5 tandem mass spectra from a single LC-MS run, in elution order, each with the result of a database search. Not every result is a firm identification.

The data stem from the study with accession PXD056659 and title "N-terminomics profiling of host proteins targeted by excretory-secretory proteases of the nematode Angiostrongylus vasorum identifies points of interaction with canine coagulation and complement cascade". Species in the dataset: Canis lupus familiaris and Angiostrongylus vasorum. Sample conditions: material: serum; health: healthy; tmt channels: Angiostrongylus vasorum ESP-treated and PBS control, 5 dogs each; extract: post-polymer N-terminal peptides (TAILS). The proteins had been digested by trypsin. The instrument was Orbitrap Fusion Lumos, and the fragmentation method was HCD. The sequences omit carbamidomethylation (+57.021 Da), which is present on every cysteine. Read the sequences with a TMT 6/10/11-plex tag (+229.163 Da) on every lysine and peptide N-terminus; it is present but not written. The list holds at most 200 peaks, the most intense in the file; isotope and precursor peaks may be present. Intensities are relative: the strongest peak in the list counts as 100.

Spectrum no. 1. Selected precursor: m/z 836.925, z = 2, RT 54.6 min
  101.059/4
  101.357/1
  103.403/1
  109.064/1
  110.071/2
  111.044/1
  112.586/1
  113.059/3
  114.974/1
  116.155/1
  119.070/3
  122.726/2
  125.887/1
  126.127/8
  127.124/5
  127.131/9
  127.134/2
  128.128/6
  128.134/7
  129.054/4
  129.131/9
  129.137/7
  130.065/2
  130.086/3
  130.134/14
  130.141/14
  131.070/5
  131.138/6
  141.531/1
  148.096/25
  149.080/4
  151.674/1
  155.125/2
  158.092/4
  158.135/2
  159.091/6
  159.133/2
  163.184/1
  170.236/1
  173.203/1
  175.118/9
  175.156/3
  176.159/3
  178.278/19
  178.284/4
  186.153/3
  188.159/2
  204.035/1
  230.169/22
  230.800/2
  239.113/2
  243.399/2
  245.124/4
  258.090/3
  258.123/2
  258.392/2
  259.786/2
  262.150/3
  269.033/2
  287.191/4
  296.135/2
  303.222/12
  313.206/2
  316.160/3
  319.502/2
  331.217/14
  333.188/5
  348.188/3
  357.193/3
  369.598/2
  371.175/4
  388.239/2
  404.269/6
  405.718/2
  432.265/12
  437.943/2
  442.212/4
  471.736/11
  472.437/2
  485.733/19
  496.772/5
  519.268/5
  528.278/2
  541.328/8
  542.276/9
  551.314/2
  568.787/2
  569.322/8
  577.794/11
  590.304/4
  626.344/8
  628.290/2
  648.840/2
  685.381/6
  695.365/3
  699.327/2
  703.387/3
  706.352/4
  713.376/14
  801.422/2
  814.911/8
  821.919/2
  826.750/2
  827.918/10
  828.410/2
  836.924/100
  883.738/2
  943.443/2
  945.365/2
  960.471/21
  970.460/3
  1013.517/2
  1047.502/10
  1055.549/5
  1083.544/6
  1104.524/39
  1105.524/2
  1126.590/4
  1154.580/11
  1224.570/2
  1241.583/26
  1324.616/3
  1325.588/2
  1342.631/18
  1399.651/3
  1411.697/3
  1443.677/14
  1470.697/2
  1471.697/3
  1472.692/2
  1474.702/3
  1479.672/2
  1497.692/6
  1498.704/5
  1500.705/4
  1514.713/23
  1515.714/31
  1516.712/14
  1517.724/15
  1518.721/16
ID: TTHGSPCLAWASR, 99%
Elemental formula: C69[13C]4H114N21[15N]O21S; Intensity explained: 65%; Bond coverage: 12 of 12
Annotated peaks:
y1	175.118
y2	262.150
y3	333.188
y4	519.268
y5	590.304
y6	703.387
y8	960.471
y9	1047.502
y10	1104.524
y11	1241.583
y12	1342.631
b1	331.217
b2	432.265
b3	569.322
b4	626.344
b5	713.376
b6^2+	405.718
b7	970.460
b7^2+	485.733
b8	1083.544
b8^2+	542.276
b9	1154.580
b9^2+	577.794
b11	1411.697
b11^2+	706.352
y1-17	158.092
y2-17	245.124
y3-17	316.160
y6-18	685.381
y8-17	943.443
y8-18^2+	471.736
y12-18	1324.616
b3-18	551.314
b5-18	695.365
b9-18^2+	568.787
a1	303.222
a2	404.269
a3	541.328
a8	1055.549
a9	1126.590
prec-18^2+	827.918
prec^2+	836.924
int TH	239.113
int PC	258.090
int AW	258.123
int THG	296.135
int PCL	371.175
int PCLA	442.212
int PCLAW	628.290
int PCLAWA	699.327
H immonium	110.071
W immonium	159.091
whole tag	230.169
tag reporter	126.127
tag reporter	127.124
tag reporter	127.131
tag reporter	127.134
tag reporter	128.128
tag reporter	128.134
tag reporter	129.131
tag reporter	129.137
tag reporter	130.134
tag reporter	130.141
tag reporter	131.138
y10 13C	1105.524

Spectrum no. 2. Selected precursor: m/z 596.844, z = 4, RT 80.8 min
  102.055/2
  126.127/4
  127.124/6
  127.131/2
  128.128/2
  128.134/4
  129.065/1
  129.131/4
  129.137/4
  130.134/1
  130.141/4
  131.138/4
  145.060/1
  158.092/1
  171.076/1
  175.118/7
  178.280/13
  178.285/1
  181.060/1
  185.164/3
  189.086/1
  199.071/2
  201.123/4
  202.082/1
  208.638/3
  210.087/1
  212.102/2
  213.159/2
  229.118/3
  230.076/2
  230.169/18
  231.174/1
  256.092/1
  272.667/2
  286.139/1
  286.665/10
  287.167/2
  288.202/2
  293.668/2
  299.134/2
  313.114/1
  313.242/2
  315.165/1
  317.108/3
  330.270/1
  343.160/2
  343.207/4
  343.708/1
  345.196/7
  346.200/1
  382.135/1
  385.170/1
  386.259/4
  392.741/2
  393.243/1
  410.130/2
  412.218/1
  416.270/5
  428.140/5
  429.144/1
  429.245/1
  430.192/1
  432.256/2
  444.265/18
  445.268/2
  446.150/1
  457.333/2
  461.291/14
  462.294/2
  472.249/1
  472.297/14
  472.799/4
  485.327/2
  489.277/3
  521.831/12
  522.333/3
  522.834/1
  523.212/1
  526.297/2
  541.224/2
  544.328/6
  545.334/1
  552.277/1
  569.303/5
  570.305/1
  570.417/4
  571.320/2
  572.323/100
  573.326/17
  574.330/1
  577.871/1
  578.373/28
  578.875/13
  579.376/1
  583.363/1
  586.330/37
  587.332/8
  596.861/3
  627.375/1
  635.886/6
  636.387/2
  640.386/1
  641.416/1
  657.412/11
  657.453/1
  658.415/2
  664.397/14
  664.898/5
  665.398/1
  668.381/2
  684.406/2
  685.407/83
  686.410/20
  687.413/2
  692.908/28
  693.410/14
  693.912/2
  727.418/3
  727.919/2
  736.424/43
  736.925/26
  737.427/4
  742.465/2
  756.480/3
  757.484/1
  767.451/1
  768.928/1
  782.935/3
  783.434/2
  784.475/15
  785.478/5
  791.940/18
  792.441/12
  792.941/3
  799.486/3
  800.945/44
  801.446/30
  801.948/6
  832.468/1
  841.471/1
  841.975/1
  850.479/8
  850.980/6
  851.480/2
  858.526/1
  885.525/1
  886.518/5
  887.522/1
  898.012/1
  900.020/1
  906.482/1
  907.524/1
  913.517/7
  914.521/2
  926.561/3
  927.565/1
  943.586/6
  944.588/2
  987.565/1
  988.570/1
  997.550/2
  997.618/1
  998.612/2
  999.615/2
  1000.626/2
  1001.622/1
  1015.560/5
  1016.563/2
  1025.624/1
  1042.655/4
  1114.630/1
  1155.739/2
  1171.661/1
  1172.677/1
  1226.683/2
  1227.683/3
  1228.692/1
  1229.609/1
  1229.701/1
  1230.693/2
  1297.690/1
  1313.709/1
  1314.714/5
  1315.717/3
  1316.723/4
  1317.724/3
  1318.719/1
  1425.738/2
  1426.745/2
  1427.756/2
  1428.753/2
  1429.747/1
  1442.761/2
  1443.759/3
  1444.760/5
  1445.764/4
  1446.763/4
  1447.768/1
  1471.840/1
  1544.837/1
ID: EVQVVESGGDLVKPGGSLR, 75%
Annotated peaks:
y1	175.118
y2	288.202
y4	432.256
y5	489.277
y6^2+	293.668
y7	943.586
y7^2+	472.297
y8	1042.655
y8^2+	521.831
y9	1155.739
y9^2+	578.373
y10^2+	635.886
y11^2+	664.397
y12^2+	692.908
y13	1471.840
y13^2+	736.424
y14^2+	800.945
y15^2+	850.479
b4	685.407
b5	784.475
b6	913.517
b10	1229.609
b13^2+	900.020
y1-17	158.092
y5-17	472.249
y7-17	926.561
y8-17	1025.624
y10-17^2+	627.375
y13-18^2+	727.418
y14-18^2+	791.940
y15-18^2+	841.471
b4-17	668.381
b5-17	767.451
a4	657.412
a5	756.480
a6	885.525
int SG	145.060
int LV-28	185.164
int SL	201.123
int SGG	202.082
int PGG	212.102
int LV	213.159
int VE	229.118
int GGD	230.076
int GDL	286.139
int PGGS	299.134
int GGSL	315.165
int SGGD	317.108
int GGDL	343.160
int PGGSL	412.218
int VK	457.333
int LVK	570.417
E immonium	102.055
whole tag	230.169
tag reporter	126.127
tag reporter	127.124
tag reporter	127.131
tag reporter	128.128
tag reporter	128.134
tag reporter	129.131
tag reporter	129.137
tag reporter	130.134
tag reporter	130.141
tag reporter	131.138
whole tag 13C	231.174
y7^2+ 13C	472.799
y8^2+ 13C	522.333
y8^2+ 13C2	522.834
y9^2+ 13C	578.875
y9^2+ 13C2	579.376
y10^2+ 13C	636.387
a4 13C	658.415
y11^2+ 13C	664.898
y11^2+ 13C2	665.398
b4 13C	686.410
b4 13C2	687.413
y12^2+ 13C	693.410
y12^2+ 13C2	693.912
y13-18^2+ 13C	727.919
y13^2+ 13C	736.925
y13^2+ 13C2	737.427
a5 13C	757.484
b5 13C	785.478
y14-18^2+ 13C	792.441
y14-18^2+ 13C2	792.941
y14^2+ 13C	801.446
y14^2+ 13C2	801.948
y15-18^2+ 13C	841.975
y15^2+ 13C	850.980
y15^2+ 13C2	851.480
b6 13C	914.521
y7-17 13C	927.565
y7 13C	944.588

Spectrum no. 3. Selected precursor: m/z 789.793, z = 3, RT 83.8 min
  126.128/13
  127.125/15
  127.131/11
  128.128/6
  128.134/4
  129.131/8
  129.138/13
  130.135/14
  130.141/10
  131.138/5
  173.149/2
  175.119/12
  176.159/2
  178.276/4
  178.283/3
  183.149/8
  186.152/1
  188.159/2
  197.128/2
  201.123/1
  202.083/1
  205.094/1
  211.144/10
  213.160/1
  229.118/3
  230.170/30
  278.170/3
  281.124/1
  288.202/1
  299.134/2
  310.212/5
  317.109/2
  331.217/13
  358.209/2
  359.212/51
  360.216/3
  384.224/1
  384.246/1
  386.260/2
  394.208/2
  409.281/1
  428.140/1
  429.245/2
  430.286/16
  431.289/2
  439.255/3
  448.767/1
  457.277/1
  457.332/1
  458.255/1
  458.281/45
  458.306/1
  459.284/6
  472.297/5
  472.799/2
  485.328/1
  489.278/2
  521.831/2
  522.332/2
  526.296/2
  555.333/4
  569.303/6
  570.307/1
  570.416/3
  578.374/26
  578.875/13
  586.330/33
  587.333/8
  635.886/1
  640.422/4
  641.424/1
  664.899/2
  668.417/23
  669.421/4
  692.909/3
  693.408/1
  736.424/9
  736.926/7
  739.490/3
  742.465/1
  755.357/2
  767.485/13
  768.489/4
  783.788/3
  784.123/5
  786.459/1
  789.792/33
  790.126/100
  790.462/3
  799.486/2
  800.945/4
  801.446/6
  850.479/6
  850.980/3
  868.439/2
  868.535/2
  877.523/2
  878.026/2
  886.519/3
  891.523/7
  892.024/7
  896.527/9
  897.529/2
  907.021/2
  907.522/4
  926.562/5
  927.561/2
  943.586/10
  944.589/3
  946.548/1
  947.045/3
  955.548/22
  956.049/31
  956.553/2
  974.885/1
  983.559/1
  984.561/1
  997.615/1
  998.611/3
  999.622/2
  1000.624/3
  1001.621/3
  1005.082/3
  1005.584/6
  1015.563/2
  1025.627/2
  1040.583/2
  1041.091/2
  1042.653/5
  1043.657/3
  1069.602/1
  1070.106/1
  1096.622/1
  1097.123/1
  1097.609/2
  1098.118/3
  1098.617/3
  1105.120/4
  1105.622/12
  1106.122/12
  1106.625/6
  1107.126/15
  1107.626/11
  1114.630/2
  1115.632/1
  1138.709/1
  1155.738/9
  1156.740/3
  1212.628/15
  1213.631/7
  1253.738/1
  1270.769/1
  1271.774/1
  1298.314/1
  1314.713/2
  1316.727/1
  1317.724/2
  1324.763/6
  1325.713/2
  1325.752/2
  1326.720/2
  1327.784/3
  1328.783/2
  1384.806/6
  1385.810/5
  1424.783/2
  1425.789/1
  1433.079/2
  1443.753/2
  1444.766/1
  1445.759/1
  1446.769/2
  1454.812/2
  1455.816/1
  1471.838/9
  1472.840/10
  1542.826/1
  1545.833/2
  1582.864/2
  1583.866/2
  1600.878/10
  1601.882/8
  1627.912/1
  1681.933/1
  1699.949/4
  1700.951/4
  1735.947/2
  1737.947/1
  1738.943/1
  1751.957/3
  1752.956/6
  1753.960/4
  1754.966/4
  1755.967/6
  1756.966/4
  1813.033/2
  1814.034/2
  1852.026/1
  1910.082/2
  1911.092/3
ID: EVPLVESGGDLVKPGGSLR, 75%
Annotated peaks:
y1	175.119
y2	288.202
y5	489.278
y6	586.330
y7	943.586
y7^2+	472.297
y8	1042.653
y8^2+	521.831
y9	1155.738
y9^2+	578.374
y10	1270.769
y10^2+	635.886
y11	1327.784
y12	1384.806
y12^2+	692.909
y13	1471.838
y13^2+	736.424
y14	1600.878
y14^2+	800.945
y15	1699.949
y15^2+	850.479
y16	1813.033
y16^2+	907.021
y17	1910.082
y17^2+	955.548
y18^2+	1005.082
b1	359.212
b2	458.281
b3	555.333
b4	668.417
b5	767.485
b6	896.527
b7	983.559
b8	1040.583
b9	1097.609
b10	1212.628
b11	1325.713
b12	1424.783
b13^2+	891.523
y3-17	358.209
y6-17	569.303
y7-17	926.562
y8-17	1025.627
y9-17	1138.709
y10-17	1253.738
y13-17	1454.812
y14-18	1582.864
y15-18	1681.933
y17-18^2+	946.548
a1	331.217
a2	430.286
a4	640.422
a5	739.490
a6	868.535
a9	1069.602
prec-18^3+	783.788
prec-17^3+	784.123
prec^3+	789.792
int PL-28	183.149
int VP	197.128
int SL	201.123
int SGG	202.083
int PL	211.144
int LV	213.160
int VE	229.118
int PGGS	299.134
int VPL	310.212
int SGGD	317.109
int VPLV	409.281
int PLVE	439.255
int VK	457.332
int LVK	570.416
whole tag	230.170
tag reporter	126.128
tag reporter	127.125
tag reporter	127.131
tag reporter	128.128
tag reporter	128.134
tag reporter	129.131
tag reporter	129.138
tag reporter	130.135
tag reporter	130.141
tag reporter	131.138
b1 13C	360.216
a2 13C	431.289
b2 13C	459.284
y7^2+ 13C	472.799
y8^2+ 13C	522.332
y6-17 13C	570.307
y9^2+ 13C	578.875
y6 13C	587.333
a4 13C	641.424
b4 13C	669.421
y12^2+ 13C	693.408
y13^2+ 13C	736.926
b5 13C	768.489
y14^2+ 13C	801.446
y15^2+ 13C	850.980
b13^2+ 13C	892.024
b6 13C	897.529
y16^2+ 13C	907.522
y7-17 13C	927.561
y7 13C	944.589
y17^2+ 13C	956.049
y17^2+ 13C2	956.553
b7 13C	984.561
y8 13C	1043.657
y9 13C	1156.740
b10 13C	1213.631
y10 13C	1271.774
b11 13C	1326.720
y11 13C	1328.783
y12 13C	1385.810
b12 13C	1425.789
y13-17 13C	1455.816
y13 13C	1472.840
y14-18 13C	1583.866
y14 13C	1601.882
y15 13C	1700.951
y16 13C	1814.034
y17 13C	1911.092

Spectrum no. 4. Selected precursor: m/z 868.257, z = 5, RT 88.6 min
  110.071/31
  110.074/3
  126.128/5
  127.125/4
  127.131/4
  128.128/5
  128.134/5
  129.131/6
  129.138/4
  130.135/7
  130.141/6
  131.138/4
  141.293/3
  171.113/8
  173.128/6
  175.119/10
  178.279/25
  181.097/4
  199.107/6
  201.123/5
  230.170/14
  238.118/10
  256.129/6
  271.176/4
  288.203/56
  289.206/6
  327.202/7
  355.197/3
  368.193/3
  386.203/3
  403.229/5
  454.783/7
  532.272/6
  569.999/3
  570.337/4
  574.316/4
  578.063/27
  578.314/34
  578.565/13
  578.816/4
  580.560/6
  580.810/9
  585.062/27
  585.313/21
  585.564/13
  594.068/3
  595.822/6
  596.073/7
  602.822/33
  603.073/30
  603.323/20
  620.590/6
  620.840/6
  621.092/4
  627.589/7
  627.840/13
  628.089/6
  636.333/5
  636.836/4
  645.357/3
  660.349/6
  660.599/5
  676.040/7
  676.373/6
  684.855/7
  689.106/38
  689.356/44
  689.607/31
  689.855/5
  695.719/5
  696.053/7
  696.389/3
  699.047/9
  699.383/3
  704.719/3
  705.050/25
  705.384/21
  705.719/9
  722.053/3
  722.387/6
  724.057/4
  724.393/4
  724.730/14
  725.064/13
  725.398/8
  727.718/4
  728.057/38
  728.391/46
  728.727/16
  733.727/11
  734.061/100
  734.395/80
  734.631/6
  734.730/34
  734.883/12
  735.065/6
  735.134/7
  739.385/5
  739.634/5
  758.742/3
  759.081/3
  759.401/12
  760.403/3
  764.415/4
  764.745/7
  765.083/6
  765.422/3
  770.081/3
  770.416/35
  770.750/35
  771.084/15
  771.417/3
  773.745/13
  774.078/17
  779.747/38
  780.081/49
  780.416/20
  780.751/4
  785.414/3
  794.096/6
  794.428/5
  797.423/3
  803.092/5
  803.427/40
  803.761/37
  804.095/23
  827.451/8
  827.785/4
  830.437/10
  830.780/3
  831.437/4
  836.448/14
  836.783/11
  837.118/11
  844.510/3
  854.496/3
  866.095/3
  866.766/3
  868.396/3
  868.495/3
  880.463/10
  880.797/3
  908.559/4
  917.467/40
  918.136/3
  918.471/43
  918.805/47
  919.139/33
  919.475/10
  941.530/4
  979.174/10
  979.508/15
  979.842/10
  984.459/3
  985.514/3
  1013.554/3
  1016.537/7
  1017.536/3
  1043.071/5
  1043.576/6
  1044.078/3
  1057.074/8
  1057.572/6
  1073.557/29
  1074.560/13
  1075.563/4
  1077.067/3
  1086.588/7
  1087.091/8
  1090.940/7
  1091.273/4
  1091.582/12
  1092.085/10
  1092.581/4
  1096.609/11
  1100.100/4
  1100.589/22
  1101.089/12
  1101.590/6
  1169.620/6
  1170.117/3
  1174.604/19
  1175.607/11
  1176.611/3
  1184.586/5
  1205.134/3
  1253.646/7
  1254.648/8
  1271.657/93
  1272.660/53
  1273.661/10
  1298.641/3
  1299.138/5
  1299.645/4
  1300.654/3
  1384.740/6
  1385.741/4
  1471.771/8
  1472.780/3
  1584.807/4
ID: ASYKPSKEESSSGSSHAVMDISLPTGVSANIEDLR, 99%
Elemental formula: C177[13C]12H309N46[15N]3O64S; Intensity explained: 56%; Bond coverage: 24 of 34
Annotated peaks:
y1	175.119
y2	288.203
y3	403.229
y4	532.272
y5	645.357
y6	759.401
y7	830.437
y8	917.467
y9	1016.537
y10	1073.557
y11	1174.604
y12	1271.657
y12^2+	636.333
y13	1384.740
y14	1471.771
b4	908.559
b4^2+	454.783
b9^2+	854.496
b9^3+	569.999
b11^2+	941.530
b13^2+	1013.554
b13^3+	676.040
b14^2+	1057.074
b14^3+	705.050
b15^2+	1100.589
b15^3+	734.061
b16^3+	779.747
b17^3+	803.427
b18^3+	836.448
b20^3+	918.471
y2-17	271.176
y3-17	386.203
y12-18	1253.646
b15-18^2+	1091.582
int AV	171.113
int IS-28	173.128
int PT-18	181.097
int PT	199.107
int IS	201.123
int PTG-18	238.118
int PTG	256.129
int PTGV	355.197
H immonium	110.071
whole tag	230.170
tag reporter	126.128
tag reporter	127.125
tag reporter	127.131
tag reporter	128.128
tag reporter	128.134
tag reporter	129.131
tag reporter	129.138
tag reporter	130.135
tag reporter	130.141
tag reporter	131.138
y2 13C	289.206
b9^3+ 13C	570.337
y12^2+ 13C	636.836
b13^3+ 13C	676.373
b14^3+ 13C	705.384
b14^3+ 13C2	705.719
b15^3+ 13C	734.395
b15^3+ 13C2	734.730
b15^3+ 13C3	735.065
y6 13C	760.403
b16^3+ 13C	780.081
b16^3+ 13C2	780.416
b16^3+ 13C3	780.751
b17^3+ 13C	803.761
b17^3+ 13C2	804.095
y7 13C	831.437
b18^3+ 13C	836.783
b18^3+ 13C2	837.118
b20^3+ 13C	918.805
b20^3+ 13C2	919.139
b20^3+ 13C3	919.475
y9 13C	1017.536
b14^2+ 13C	1057.572
y10 13C	1074.560
y10 13C2	1075.563
b15-18^2+ 13C	1092.085
b15-18^2+ 13C2	1092.581
b15^2+ 13C	1101.089
b15^2+ 13C2	1101.590
y11 13C	1175.607
y11 13C2	1176.611
y12-18 13C	1254.648
y12 13C	1272.660
y12 13C2	1273.661
y13 13C	1385.741
y14 13C	1472.780

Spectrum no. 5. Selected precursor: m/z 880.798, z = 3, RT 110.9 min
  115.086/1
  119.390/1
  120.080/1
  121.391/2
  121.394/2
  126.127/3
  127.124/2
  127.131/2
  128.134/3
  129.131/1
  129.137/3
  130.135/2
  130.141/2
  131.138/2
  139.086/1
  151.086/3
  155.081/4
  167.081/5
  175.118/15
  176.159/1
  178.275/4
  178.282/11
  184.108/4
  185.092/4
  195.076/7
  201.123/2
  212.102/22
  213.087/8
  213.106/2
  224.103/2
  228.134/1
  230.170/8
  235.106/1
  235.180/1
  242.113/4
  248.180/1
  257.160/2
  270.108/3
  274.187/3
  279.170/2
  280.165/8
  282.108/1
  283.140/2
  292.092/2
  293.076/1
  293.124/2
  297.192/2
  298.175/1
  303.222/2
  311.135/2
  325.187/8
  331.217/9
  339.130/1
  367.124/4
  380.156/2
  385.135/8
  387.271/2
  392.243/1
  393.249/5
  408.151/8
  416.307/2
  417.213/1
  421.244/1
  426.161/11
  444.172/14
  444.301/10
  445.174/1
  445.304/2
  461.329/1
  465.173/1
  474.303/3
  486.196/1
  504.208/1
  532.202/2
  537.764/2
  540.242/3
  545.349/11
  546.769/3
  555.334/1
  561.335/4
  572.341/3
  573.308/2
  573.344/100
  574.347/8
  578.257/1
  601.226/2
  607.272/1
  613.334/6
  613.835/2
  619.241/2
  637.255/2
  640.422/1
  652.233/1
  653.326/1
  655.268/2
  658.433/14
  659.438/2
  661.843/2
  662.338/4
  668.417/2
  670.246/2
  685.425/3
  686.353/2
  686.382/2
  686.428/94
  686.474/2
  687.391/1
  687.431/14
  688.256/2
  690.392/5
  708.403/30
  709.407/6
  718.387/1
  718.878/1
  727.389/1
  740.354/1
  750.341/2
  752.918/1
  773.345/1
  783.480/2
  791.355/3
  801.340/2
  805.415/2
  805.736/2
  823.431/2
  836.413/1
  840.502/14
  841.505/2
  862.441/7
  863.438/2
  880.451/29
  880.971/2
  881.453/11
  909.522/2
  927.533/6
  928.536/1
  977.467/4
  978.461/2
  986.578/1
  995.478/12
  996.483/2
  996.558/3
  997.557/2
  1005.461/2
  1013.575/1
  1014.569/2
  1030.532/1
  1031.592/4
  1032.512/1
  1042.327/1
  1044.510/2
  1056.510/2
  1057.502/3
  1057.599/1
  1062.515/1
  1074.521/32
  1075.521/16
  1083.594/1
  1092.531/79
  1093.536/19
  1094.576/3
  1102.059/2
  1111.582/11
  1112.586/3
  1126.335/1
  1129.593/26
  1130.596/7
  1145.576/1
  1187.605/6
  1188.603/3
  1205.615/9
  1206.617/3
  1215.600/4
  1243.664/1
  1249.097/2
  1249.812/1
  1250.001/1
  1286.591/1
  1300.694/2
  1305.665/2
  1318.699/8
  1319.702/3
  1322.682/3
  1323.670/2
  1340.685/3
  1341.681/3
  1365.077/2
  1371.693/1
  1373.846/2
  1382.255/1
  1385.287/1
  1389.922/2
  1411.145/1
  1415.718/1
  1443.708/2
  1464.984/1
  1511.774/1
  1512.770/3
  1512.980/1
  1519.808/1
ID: none found